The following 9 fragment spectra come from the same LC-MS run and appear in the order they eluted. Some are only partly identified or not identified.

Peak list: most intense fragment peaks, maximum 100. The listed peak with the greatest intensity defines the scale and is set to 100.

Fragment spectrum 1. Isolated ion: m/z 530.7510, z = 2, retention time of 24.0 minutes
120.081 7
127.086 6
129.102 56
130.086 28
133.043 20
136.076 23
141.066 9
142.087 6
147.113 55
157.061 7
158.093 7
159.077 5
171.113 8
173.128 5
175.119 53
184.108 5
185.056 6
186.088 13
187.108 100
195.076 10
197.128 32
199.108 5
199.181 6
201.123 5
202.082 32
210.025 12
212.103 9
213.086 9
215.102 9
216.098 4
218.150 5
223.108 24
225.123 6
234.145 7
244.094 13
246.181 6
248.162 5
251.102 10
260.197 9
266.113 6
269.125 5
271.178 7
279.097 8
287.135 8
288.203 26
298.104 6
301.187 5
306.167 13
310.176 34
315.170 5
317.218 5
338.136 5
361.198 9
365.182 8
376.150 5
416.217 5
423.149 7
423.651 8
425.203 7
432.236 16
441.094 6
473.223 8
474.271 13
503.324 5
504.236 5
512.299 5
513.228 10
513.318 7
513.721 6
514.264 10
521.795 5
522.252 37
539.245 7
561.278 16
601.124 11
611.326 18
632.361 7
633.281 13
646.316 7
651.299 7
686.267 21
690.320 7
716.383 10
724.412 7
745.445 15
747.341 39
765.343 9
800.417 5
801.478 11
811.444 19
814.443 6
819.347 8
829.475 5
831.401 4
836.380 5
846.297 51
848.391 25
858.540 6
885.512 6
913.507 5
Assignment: NPTGEEAWR selected as M+1 (90%)
Elemental formula: C45H66N14O16 | Calculated mass: 1058.4781 Da | Bond coverage: 8 of 8 | Precursor neutral mass: 1059.487 Da (M+1 peak) | Order taken from the database: none
Assignments: y_1-NH3 = 158.09; y_1 = 175.12; a_2 = 184.11; b_2-NH3 = 195.08; b_2 = 212.10; y_2 = 361.20; y_3 = 432.24; y_8^2 = 473.22; y_4 = 561.28; y_5 = 690.32; y_6 = 747.34; y_7 = 848.39

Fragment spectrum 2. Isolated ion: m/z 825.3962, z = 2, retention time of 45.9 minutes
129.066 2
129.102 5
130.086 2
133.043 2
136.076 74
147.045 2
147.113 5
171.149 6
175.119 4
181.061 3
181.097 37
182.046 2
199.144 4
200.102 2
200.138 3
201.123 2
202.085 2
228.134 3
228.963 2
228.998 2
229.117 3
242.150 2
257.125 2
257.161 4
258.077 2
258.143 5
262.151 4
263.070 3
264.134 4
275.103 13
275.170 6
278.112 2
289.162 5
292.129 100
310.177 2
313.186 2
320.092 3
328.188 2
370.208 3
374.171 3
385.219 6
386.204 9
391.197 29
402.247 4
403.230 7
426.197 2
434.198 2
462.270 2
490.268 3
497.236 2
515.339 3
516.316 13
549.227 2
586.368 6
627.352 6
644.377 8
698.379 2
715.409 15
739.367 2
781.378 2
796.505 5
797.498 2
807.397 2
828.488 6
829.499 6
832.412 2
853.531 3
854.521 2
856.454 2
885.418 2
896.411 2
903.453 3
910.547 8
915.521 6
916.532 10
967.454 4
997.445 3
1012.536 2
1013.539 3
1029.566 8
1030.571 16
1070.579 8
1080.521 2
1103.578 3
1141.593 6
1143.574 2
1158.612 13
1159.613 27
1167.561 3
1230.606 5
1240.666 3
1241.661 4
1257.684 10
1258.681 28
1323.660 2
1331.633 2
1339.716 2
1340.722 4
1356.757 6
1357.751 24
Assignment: ETSTC[Carbamidomethyl]C[Carbamidomethyl]GGPIALINR selected as M+1 (90%)
Elemental formula: C66H113N21O24S2 | Calculated mass: 1647.7709 Da | Bond coverage: 9 of 14 | Precursor neutral mass: 1648.778 Da (M+1 peak) | Order taken from the database: E1-T4, P9-I10, A11-L12
Assignments: immonium C(cam) = 133.04; y_1 = 175.12; y_2 = 289.16; y_3-NH3 = 385.22; y_3 = 402.25; y_5 = 586.37; y_7 = 796.51; y_8 = 853.53; y_9 = 910.55; y_10 = 1070.58; y_11 = 1230.61

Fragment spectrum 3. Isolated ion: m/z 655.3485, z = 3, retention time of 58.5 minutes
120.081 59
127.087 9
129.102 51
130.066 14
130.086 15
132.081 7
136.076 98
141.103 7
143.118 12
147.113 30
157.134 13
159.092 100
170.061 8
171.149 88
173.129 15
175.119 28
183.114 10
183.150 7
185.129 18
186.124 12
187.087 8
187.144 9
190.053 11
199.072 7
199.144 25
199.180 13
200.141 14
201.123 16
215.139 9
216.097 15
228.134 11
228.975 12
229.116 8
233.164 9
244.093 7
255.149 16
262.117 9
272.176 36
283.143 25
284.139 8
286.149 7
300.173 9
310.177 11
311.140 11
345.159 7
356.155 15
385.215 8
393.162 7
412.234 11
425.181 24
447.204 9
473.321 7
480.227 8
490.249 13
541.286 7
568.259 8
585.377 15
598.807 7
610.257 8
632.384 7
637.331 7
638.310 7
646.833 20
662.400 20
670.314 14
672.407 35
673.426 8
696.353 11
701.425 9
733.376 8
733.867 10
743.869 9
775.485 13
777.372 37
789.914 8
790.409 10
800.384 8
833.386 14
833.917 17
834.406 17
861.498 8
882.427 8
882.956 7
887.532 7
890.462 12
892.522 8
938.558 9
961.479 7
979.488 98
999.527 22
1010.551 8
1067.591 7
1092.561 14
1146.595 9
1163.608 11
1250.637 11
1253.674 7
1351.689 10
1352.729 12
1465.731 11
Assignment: VVWLNTSAIPWKEEYK selected as M+1 (99%)
Elemental formula: C94H139N21O25 | Calculated mass: 1962.0251 Da | Bond coverage: 13 of 15 | Precursor neutral mass: 1963.024 Da (M+1 peak) | Order taken from the database: none
Assignments: y_1-H2O = 129.10; y_1-NH3 = 130.09; immonium Y = 136.08; y_1 = 147.11; immonium W = 159.09; a_2 = 171.15; b_2 = 199.14; y_2 = 310.18; internal PWK = 412.23; y_7^2 = 490.25; y_4 = 568.26; y_5 = 696.35; y_12^2 = 733.38; y_13^2 = 789.91; y_13^2 iso1 = 790.41; internal PWKEEY = 833.39; y_6 = 882.43; y_14^2 = 882.96; y_7-H2O = 961.48; y_7 = 979.49; y_8 = 1092.56; y_9-NH3 = 1146.60; y_9 = 1163.61; y_10 = 1250.64; y_11 = 1351.69; y_12 = 1465.73

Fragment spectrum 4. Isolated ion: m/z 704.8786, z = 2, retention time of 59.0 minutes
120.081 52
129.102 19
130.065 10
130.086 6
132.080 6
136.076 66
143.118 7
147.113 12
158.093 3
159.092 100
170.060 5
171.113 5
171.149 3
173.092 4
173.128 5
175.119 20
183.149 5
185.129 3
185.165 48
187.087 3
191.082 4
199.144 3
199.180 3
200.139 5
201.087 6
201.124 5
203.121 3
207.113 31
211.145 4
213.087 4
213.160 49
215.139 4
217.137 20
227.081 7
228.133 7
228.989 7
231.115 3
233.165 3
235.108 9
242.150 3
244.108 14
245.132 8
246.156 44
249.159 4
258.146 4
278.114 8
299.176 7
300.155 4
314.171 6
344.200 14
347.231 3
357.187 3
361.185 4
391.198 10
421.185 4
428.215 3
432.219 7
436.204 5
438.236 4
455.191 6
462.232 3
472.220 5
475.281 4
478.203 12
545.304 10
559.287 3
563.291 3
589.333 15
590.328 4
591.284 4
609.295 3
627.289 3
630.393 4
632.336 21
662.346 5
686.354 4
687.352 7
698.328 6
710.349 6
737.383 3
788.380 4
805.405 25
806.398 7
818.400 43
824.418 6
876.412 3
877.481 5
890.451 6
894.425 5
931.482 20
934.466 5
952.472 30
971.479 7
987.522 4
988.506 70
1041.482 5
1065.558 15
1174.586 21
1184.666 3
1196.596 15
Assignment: LVMLFTN[Deamidated]NQSIK (85%) or LVMLFTNN[Deamidated]QSIK (5%)
Elemental formula: C63H105N15O19S | Calculated mass: 1407.7432 Da | Precursor error: -0.4 ppm | Bond coverage: 8 of 11 | Precursor neutral mass: 1407.743 Da | Order taken from the database: L1-V2, T6-N7, S10-I11
Assignments for the first candidate: immonium F = 120.08; y_1-H2O = 129.10; y_1-NH3 = 130.09; y_1 = 147.11; a_2 = 185.17; b_2 = 213.16; b_3 = 344.20; y_3 = 347.23; y_5 = 589.33; y_7-NH3 = 788.38; y_7 = 805.41; b_8 = 934.47; y_8 = 952.47; y_9 = 1065.56; y_10 = 1196.60

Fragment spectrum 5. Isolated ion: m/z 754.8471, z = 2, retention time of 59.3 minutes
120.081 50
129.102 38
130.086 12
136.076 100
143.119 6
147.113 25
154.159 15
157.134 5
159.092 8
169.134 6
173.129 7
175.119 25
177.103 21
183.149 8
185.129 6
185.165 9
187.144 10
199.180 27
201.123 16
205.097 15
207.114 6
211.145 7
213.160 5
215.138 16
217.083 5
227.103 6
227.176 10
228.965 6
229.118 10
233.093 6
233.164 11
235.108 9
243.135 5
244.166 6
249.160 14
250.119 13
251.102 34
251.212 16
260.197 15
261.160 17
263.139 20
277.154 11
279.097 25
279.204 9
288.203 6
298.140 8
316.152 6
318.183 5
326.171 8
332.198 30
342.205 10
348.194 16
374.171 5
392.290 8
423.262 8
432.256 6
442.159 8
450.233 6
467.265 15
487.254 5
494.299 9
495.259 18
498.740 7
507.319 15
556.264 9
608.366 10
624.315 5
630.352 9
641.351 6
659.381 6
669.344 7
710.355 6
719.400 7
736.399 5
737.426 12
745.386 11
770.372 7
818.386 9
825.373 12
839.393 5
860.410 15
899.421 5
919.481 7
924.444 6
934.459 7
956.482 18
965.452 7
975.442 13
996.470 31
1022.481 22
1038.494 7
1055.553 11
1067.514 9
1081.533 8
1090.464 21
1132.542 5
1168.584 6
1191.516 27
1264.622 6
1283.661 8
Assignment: GFLTDDN[Deamidated]DNDIIR (98%)
Elemental formula: C63H97N17O26 | Calculated mass: 1507.6791 Da | Precursor error: +0.4 ppm | Bond coverage: 9 of 12 | Precursor neutral mass: 1507.680 Da | Order taken from the database: G1-F2, N9-I11
Assignments: immonium F = 120.08; y_1 = 175.12; a_2 = 177.10; b_2 = 205.10; y_2 = 288.20; b_3 = 318.18; y_5 = 630.35; y_6 = 745.39; y_7 = 860.41; y_8 = 975.44; y_9 = 1090.46; y_10 = 1191.52

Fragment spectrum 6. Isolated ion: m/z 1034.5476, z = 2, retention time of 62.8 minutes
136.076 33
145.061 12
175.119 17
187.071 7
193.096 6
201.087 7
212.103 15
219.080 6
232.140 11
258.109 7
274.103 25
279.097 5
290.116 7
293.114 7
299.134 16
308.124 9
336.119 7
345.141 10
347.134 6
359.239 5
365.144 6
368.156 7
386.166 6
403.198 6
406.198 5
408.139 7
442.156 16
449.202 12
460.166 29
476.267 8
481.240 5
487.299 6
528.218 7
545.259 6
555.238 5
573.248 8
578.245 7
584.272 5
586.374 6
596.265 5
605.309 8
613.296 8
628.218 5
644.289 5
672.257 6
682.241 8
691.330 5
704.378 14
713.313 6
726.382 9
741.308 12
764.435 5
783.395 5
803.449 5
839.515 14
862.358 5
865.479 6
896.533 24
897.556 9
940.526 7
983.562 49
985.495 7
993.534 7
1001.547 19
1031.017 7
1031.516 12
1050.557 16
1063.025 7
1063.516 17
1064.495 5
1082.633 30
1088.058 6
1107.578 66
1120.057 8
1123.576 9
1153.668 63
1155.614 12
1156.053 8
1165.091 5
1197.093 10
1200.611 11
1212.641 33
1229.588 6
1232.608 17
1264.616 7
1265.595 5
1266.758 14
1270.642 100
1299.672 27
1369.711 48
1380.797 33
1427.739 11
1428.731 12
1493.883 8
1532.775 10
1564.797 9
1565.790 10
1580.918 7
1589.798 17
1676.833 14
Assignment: GMPN[Deamidated]SSINIAVSGPGVVAGAIR (90%)
Elemental formula: C88H150N26O29S | Calculated mass: 2067.0783 Da | Precursor error: +1.1 ppm | Bond coverage: 14 of 21 | Precursor neutral mass: 2067.081 Da | Order taken from the database: G1-M2, P3-S5, P14-V16, A18-G19, A20-I21
Assignments: y_1 = 175.12; internal GPG = 212.10; internal SGPG = 299.13; y_3 = 359.24; y_5 = 487.30; y_6 = 586.37; y_9 = 839.52; y_10 = 896.53; y_20^2 = 940.53; y_11 = 983.56; y_12 = 1082.63; y_13 = 1153.67; b_13 = 1229.59; y_14 = 1266.76; y_15 = 1380.80; y_16 = 1493.88; y_17 = 1580.92

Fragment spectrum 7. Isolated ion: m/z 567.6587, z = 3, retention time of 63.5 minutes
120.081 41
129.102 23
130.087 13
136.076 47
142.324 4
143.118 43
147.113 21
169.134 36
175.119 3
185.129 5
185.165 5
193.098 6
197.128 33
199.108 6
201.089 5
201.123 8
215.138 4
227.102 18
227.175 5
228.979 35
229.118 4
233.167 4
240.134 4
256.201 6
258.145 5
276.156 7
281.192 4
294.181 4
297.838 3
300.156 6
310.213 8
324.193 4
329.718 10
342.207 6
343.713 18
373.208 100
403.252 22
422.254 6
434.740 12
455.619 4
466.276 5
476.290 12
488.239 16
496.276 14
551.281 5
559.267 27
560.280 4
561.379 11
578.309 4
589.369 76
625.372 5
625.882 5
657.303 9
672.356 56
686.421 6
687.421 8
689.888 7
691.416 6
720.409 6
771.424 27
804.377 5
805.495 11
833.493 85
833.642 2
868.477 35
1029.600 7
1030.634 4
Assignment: YGLK[Methyl]IPFPVIADPEK (85%)
Elemental formula: C83H129N17O21 | Calculated mass: 1699.9549 Da | Precursor error: -0.4 ppm | Bond coverage: 11 of 14 | Precursor neutral mass: 1699.954 Da | Order taken from the database: Y1-K4
Assignments: immonium F = 120.08; y_1-H2O = 129.10; y_1-NH3 = 130.09; immonium Y = 136.08; y_1 = 147.11; internal PV-CO = 169.13; internal IA = 185.13; a_2 = 193.10; internal PV = 197.13; internal PE-CO = 199.11; internal PE = 227.10; internal LK[Methyl] = 256.20; y_2-H2O = 258.15; y_2 = 276.16; internal IAD = 300.16; internal PVI = 310.21; b_6^2 = 343.71; y_3 = 373.21; y_8^2 = 434.74; b_4 = 476.29; y_4 = 488.24; internal PVIAD = 496.28; y_5 = 559.27; a_5 = 561.38; b_5 = 589.37; internal PFPVIA = 625.37; y_6 = 672.36; b_6 = 686.42; y_7 = 771.42; a_7 = 805.50; b_7 = 833.49; y_8 = 868.48; b_9 = 1029.60

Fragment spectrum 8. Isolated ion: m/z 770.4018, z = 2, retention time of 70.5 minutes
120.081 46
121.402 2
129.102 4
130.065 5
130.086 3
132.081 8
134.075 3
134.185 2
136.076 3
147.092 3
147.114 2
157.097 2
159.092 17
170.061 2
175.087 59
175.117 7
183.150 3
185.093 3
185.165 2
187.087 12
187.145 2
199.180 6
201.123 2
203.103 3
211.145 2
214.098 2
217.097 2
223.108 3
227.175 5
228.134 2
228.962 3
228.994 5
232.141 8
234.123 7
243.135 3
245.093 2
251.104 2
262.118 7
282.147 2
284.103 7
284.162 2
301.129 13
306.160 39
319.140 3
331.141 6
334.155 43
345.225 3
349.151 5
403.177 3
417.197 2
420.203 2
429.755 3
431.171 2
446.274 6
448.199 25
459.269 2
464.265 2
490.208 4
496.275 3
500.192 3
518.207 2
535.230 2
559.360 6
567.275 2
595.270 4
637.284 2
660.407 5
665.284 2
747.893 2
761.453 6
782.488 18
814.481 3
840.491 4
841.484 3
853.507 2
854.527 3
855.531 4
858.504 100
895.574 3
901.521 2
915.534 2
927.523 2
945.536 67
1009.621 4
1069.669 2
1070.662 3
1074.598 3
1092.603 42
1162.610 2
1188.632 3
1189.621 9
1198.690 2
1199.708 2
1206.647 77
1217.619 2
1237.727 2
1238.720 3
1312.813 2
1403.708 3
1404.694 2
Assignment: unknown
Precursor neutral mass: 1538.789 Da

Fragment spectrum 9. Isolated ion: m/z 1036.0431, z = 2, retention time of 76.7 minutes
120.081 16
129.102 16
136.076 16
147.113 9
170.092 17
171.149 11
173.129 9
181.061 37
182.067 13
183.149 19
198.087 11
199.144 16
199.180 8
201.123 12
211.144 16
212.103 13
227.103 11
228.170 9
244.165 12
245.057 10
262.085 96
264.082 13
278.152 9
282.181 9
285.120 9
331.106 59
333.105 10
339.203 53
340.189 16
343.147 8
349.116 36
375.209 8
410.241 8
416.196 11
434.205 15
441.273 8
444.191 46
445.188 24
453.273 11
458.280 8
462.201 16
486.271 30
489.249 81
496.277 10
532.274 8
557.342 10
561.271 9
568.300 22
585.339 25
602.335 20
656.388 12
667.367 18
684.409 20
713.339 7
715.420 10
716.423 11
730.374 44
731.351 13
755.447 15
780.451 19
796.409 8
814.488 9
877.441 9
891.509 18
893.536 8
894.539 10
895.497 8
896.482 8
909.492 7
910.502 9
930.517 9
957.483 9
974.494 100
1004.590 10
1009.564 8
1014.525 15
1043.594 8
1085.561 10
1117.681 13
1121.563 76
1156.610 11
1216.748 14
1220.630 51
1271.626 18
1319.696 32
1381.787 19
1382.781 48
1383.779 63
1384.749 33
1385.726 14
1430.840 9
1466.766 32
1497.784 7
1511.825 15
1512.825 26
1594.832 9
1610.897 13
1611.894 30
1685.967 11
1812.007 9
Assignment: NM[Oxidation]SIAE[Methyl]PEIID[Methyl]VLLPNMK (35%) or NM[Oxidation]SIAEPE[Methyl]IID[Methyl]VLLPNMK (35%) or NM[Oxidation]SIAE[Methyl]PE[Methyl]IIDVLLPNMK (20%)
Precursor neutral mass: 2070.072 Da
Assignments for the first candidate: y_1-H2O = 129.10; y_1 = 147.11; b_2-CH4SO = 198.09; b_2-NH3 = 245.06; b_2 = 262.09; y_2 = 278.15; b_3-CH4SO = 285.12; b_3-H2O = 331.11; internal PEI = 340.19; b_3 = 349.12; a_4 = 434.21; b_4-H2O = 444.19; internal PEII = 453.27; b_4 = 462.20; y_4 = 489.25; y_5 = 602.34; y_6 = 715.42; y_7 = 814.49

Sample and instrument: Conditions of this sample: organism: Metallosphaera javensis and Candidatus Micrarchaeota ARM-1; material: whole cells; treatment: co-culture with symbiont ARM-1. Digestion of the proteins employed trypsin. Instrument: Orbitrap Exploris 480; fragmentation: HCD.